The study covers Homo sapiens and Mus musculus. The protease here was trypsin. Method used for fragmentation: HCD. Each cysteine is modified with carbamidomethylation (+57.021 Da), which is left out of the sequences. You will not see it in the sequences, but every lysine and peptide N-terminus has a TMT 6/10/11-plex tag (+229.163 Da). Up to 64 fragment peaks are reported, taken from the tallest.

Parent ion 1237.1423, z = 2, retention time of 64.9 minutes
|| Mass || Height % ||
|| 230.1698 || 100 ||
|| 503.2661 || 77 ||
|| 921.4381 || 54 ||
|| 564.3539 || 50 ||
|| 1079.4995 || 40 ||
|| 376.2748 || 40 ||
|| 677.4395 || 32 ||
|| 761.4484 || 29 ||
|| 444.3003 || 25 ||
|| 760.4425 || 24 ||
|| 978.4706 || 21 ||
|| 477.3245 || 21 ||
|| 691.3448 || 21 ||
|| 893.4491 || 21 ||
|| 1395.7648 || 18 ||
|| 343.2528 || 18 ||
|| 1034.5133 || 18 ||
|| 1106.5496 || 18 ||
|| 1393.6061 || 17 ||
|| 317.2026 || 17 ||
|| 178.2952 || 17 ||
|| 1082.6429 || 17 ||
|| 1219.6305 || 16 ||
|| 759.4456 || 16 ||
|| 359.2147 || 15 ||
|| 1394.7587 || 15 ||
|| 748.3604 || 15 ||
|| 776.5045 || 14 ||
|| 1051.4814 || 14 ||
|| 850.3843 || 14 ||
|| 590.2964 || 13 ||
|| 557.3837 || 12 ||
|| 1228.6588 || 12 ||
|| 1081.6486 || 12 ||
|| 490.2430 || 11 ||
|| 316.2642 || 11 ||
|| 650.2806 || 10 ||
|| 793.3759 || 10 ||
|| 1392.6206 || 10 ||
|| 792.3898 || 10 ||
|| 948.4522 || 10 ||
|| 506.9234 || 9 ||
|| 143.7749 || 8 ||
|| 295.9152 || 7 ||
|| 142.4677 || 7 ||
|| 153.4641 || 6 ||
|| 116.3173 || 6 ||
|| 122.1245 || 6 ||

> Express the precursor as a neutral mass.
The value is 2472.270 Da, the product of (m/z − 1.00728) and 2.

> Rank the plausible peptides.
{"SADSTTEGTPTDGFTVLSTK": "99%"}

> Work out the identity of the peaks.
- 376.2748: y1
- 477.3245: y2
- 564.3539: y3
- 677.4395: y4
- 776.5045: y5
- 1081.6486: y8
- 1394.7587: y11
- 317.2026: b1
- 503.2661: b3
- 590.2964: b4
- 691.3448: b5
- 792.3898: b6
- 921.4381: b7
- 978.4706: b8
- 1079.4995: b9
- 1392.6206: b12
- 1034.5133: y18-H2O 2+
- 230.1698: whole tag
- 1395.7648: y11 isotope

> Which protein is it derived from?
Core histone macro-H2A.1 (Macroh2a1, Q9QZQ8, Mus musculus), residues 170 to 189.